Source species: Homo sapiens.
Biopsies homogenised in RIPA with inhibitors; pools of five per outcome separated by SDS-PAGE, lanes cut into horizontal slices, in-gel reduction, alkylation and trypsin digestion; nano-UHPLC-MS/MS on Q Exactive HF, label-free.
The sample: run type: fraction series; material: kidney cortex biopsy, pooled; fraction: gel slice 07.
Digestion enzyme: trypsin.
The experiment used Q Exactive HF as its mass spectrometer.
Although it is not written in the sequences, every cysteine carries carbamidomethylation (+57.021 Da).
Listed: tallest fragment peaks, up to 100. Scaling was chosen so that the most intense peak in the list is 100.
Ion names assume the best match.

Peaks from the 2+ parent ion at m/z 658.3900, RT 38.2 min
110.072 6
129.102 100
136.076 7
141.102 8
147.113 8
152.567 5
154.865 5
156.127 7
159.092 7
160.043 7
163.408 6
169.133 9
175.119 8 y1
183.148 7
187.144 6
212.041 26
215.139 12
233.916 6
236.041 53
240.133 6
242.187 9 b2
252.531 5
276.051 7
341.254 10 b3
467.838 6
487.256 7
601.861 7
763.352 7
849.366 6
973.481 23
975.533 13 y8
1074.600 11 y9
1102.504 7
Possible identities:
1. KLVTKLQNSER | 80%
2. LKVSELKEELK | 5%
The fragments do not clearly separate these candidates.
Precursor neutral mass: 1314.765 Da